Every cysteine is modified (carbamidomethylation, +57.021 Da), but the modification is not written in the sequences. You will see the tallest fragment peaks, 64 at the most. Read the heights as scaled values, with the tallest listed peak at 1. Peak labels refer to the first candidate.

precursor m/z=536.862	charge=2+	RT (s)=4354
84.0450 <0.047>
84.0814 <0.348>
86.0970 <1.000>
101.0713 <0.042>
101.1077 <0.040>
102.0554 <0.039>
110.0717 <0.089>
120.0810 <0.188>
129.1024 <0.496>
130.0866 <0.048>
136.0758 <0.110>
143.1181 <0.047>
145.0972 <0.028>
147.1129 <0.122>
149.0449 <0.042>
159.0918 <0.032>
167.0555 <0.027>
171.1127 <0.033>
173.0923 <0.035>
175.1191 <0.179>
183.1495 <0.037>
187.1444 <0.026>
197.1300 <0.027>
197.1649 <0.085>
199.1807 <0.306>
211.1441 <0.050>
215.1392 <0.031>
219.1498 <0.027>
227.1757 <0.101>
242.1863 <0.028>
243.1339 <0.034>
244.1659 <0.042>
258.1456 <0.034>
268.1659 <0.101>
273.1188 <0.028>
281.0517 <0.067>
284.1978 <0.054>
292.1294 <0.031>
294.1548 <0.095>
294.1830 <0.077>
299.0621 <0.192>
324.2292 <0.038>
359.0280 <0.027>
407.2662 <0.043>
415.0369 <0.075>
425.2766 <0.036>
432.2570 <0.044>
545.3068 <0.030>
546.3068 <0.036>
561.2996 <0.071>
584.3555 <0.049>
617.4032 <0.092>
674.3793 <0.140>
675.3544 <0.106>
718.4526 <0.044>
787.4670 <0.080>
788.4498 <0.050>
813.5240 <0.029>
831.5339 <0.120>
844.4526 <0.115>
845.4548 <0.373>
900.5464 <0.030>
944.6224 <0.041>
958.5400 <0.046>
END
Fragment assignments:
mz,ion
147.1129,y1
294.1830,y2
407.2662,y3
617.4032,y5
718.4526,y6
831.5339,y7
944.6224,y8
242.1863,b2
129.1024,y1-H2O
130.0866,y1-NH3
813.5240,y7-H2O
101.1077,a1
324.2292,internal-PII
425.2766,internal-ILTP
84.0814,immonium K-NH3
86.0970,immonium L/I
120.0810,immonium F
Rank 1: KILTPIIFK [0.99]
Chemical formula: C54H93N11O11; Calculated monoisotopic mass: 1071.7056 Da; Explained intensity: 45%; Bonds covered: 7 of 8; Protein match: Small ribosomal subunit protein mS22 (MRPS22, P82650); Location: 203-211; Protein's organism: Homo sapiens; Precursor neutral mass: 1071.709 Da

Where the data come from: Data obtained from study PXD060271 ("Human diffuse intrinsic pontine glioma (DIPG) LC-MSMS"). The material is from Homo sapiens. Sample conditions: material: cells; extract: anti-Flag immunoprecipitation. Protein cleavage by trypsin. Which instrument and fragmentation? Q Exactive HF and HCD.